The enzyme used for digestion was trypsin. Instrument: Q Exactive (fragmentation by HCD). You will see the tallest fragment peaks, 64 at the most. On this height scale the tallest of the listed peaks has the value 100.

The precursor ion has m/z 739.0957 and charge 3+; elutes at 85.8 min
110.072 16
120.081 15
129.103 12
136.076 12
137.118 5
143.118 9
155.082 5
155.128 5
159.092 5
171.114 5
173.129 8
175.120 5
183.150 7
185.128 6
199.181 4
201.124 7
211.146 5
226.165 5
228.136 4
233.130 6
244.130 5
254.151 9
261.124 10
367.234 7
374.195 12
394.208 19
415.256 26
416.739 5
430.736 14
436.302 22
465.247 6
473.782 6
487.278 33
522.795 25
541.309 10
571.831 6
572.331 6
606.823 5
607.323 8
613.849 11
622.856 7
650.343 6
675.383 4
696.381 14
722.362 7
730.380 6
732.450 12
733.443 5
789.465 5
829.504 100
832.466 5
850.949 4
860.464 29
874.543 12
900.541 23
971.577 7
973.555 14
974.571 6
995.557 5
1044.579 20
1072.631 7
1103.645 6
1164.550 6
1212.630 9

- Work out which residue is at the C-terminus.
  Lysine, symbol K.

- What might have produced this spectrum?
  SLHSAGPPLLAVTAAPPAQPLAK(+8) (99%)

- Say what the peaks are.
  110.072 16 immonium H
120.081 15 ?
129.103 12 ?
136.076 12 ?
137.118 5 y1-18
143.118 9 internal AV-28
155.082 5 internal GP
155.128 5 y1
159.092 5 ?
171.114 5 internal AV
173.129 8 a2
175.120 5 ?
183.150 7 internal PL-28
185.128 6 internal LA
199.181 4 ?
201.124 7 b2
211.146 5 internal PL
226.165 5 y2
228.136 4 ?
233.130 6 ?
244.130 5 internal TAA
254.151 9 ?
261.124 10 ?
367.234 7 ?
374.195 12 b8^2
394.208 19 internal PPAQ
415.256 26 y8^2
416.739 5 ?
430.736 14 b9^2
436.302 22 y4
465.247 6 ?
473.782 6 ?
487.278 33 b10^2
522.795 25 b11^2
541.309 10 ?
571.831 6 ?
572.331 6 b12^2
606.823 5 ?
607.323 8 ?
613.849 11 b13-18^2
622.856 7 b13^2
650.343 6 ?
675.383 4 ?
696.381 14 ?
722.362 7 ?
730.380 6 ?
732.450 12 y7
733.443 5 ?
789.465 5 ?
829.504 100 y8
832.466 5 a9
850.949 4 ?
860.464 29 b9
874.543 12 ?
900.541 23 y9
971.577 7 y10
973.555 14 b10
974.571 6 ?
995.557 5 b21^2
1044.579 20 b11
1072.631 7 y11
1103.645 6 ?
1164.550 6 ?
1212.630 9 ?

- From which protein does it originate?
  Bromodomain-containing protein 2 (BRD2, P25440), residues 253 to 275.